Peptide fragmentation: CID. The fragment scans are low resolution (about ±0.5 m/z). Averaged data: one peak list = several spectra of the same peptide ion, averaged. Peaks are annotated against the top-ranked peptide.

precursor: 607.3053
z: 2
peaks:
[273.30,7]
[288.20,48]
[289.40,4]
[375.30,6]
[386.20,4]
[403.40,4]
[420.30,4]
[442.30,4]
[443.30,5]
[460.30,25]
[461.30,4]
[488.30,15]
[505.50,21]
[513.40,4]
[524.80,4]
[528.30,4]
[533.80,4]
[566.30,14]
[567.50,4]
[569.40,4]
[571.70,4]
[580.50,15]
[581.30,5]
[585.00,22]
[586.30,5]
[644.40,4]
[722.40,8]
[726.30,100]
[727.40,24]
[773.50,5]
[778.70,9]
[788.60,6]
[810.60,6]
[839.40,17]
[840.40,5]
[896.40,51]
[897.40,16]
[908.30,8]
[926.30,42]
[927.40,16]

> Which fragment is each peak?
y5	726.30
y7	896.40
y2	288.20
b8	926.30
a5	460.30
y5 iso1	727.40
y8²⁺	505.50
y6	839.40
b8 iso1	927.40
y7 iso1	897.40
b5	488.30
y4	566.30
b8-H2O	908.30
b4	375.30
y6 iso1	840.40
y6²⁺	420.30
y9²⁺	533.80
y3-NH3	386.20

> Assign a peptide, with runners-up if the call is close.
FGLGIC[Carbamidomethyl]YDIR
Certainty: 0.99

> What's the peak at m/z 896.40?
m/z 896.40 = y7; the last 7 residues (GICYDIR), charge 1+.

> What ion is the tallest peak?
m/z 726.30 is assigned as y5, that is, the last 5 residues (CYDIR), charge 1+.

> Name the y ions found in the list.
y2, y4, y5, y6, y7, y8 and y9.

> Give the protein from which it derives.
Hydrolase C26A3.11 (SPAC26A3.11, Q10166), residues 190 to 199.